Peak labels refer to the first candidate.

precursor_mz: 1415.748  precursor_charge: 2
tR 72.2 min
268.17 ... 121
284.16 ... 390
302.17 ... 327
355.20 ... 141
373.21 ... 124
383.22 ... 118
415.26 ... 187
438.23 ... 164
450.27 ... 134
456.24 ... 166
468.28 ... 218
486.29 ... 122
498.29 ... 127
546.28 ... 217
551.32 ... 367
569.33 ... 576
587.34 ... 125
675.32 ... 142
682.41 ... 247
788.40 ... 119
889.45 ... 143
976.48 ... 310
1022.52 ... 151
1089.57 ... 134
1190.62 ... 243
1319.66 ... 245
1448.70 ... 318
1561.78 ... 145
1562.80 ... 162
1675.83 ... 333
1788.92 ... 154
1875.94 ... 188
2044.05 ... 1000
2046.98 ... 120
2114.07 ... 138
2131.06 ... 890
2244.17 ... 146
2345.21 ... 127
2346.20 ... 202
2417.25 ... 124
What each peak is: {"y3 +AHR": 383.22, "y4 +Y": 546.28, "y5 +E": 675.32, "y6 +L": 788.40, "y7 +T": 889.45, "y8 +S": 976.48, "y9 +L": 1089.57, "y10 +T": 1190.62, "y11 +E": 1319.66, "y12 +E": 1448.70, "y13 +L": 1561.78, "y14 +N": 1675.83, "y15 +L": 1788.92, "y16 +S": 1875.94, "y18++ +PA": 1022.52, "y19 +S": 2131.06, "y21 +TI": 2345.21, "b3 +TSI": 302.17, "b4 +I": 415.26, "b5 +A": 486.29, "b6 +T": 587.34, "b3-H2O": 284.16, "b5-H2O": 468.28, "b6-H2O": 569.33, "b7-H2O": 682.41, "int. ATIS": 373.21, "y13 isotope": 1562.80, "y21 isotope": 2346.20}
Top candidate: TSIIATISPASLNLEETLSTLEYAHR
Certainty: 99%
Molecular formula: C124H204N32O43
Calculated monoisotopic mass: 2829.4760 Da
Bond coverage: 20 of 25
Organism: Homo sapiens
Neutral mass: 2829.481 Da

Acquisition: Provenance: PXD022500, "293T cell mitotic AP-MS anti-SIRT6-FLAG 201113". Taxon: Homo sapiens. Recorded for this sample: strain: HEK293T; material: cells; treatment: paclitaxel (mitotic arrest); time: mitosis; medium: DMEM with 10% fetal bovine serum; extract: anti-FLAG immunoprecipitation, in-gel digest. Proteolysis was carried out with trypsin. Spectra from Q Exactive HF, fragmentation method HCD.